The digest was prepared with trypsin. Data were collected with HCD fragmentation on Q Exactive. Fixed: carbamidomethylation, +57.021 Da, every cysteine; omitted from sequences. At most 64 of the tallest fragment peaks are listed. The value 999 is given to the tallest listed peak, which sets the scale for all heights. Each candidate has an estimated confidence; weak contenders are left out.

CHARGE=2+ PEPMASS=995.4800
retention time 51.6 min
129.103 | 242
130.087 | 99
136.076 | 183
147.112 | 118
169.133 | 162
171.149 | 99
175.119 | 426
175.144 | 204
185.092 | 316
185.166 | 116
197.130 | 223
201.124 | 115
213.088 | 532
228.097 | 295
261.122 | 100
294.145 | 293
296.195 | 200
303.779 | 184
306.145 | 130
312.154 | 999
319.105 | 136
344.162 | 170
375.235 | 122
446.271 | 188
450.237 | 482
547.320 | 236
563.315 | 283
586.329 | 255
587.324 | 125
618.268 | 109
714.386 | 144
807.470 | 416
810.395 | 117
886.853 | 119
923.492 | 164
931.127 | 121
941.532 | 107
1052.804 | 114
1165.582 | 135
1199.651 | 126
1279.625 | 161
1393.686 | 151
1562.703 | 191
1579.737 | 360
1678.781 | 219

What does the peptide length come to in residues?
18 residues in total.

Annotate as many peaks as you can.
169.133 → internal PV-CO
175.119 → y1
185.092 → a2
197.130 → internal PV
201.124 → internal SL
213.088 → b2
294.145 → b3-H2O
296.195 → internal PVV
312.154 → b3
375.235 → y3
446.271 → y4
450.237 → b5-H2O
547.320 → y5
807.470 → y7
1165.582 → y10
1279.625 → y11
1562.703 → y14-NH3
1579.737 → y14
1678.781 → y15

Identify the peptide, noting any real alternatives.
DPVVGENNNEDFLTASLR, 0.99

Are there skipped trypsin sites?
Count: 0.

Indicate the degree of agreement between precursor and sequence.
A theoretical m/z of 995.4793 puts the error at +0.8 ppm.